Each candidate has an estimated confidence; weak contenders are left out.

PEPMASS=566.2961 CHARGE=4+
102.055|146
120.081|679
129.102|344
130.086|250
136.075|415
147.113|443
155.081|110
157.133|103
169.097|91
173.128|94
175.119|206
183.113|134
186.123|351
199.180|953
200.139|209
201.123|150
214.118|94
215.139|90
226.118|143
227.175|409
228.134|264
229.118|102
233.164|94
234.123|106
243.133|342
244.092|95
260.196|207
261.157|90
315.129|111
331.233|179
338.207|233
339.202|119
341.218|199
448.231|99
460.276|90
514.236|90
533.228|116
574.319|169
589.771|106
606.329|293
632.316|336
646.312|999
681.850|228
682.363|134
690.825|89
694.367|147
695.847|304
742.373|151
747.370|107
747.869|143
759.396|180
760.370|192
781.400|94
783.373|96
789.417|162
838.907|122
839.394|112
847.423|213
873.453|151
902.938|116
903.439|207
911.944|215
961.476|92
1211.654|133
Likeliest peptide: ILNVESILNQEVIGQNEALK with a calcium ion in place of two protons (+37.947 Da); the site is not settled (0.90)
Marked peaks:
102.055|146 Imm-E
120.081|679 ?
129.102|344 y1-H2O
130.086|250 y1-NH3
136.075|415 ?
147.113|443 y1
155.081|110 ?
157.133|103 ?
169.097|91 ?
173.128|94 ?
175.119|206 ?
183.113|134 ?
186.123|351 ?
199.180|953 a2
200.139|209 ?
201.123|150 ?
214.118|94 ?
215.139|90 ?
226.118|143 ?
227.175|409 b2
228.134|264 ?
229.118|102 ?
233.164|94 ?
234.123|106 ?
243.133|342 ?
244.092|95 ?
260.196|207 y2
261.157|90 ?
315.129|111 int NEA
331.233|179 y3
338.207|233 ?
339.202|119 ?
341.218|199 b3
448.231|99 ?
460.276|90 y4
514.236|90 ?
533.228|116 ?
574.319|169 y5
589.771|106 ?
606.329|293 ?
632.316|336 ?
646.312|999 ?
681.850|228 ?
682.363|134 ?
690.825|89 y12 2+
694.367|147 ?
695.847|304 ?
742.373|151 y7-NH3
747.370|107 y13 2+
747.869|143 y13 2+ isotope
759.396|180 y7
760.370|192 ?
781.400|94 ?
783.373|96 ?
789.417|162 ?
838.907|122 y15-NH3 2+
839.394|112 ?
847.423|213 y15 2+
873.453|151 ?
902.938|116 y16-H2O 2+
903.439|207 y16-NH3 2+
911.944|215 y16 2+
961.476|92 y17 2+
1211.654|133 ?

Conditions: The proteins underwent trypsin digestion.